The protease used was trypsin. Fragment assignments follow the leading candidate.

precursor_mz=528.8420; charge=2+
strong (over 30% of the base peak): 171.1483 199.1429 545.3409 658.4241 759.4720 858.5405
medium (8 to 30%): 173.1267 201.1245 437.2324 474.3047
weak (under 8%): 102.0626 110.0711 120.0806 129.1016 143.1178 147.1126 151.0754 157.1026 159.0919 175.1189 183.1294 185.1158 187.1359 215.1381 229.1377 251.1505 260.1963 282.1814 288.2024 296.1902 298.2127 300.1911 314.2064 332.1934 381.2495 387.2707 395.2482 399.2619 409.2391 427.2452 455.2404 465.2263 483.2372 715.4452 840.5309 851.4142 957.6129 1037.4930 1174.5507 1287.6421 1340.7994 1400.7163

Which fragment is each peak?
* 175.1189 = y1 +R
* 288.2024 = y2 +L
* 387.2707 = y3 +V
* 474.3047 = y4 +S
* 545.3409 = y5 +A
* 658.4241 = y6 +L
* 759.4720 = y7 +T
* 858.5405 = y8 +V
* 957.6129 = y9 +V
* 199.1429 = b2 +VV
* 298.2127 = b3 +V
* 399.2619 = b4 +T
* 840.5309 = y8-H2O
* 381.2495 = b4-H2O
* 171.1483 = a2
* 173.1267 = internal VT-CO
* 201.1245 = internal VT
* 215.1381 = internal TL
* 282.1814 = internal VVT-H2O
* 300.1911 = internal VVT
* 314.2064 = internal VTL

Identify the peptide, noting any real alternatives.
VVVTLASVLR 99%

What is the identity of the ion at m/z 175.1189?
At m/z 175.1189: y1, corresponding to the last residue (R), charge 1+.

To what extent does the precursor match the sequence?
Error in ppm: -0.8 (calculated m/z 528.8424).

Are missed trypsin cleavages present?
No missed sites.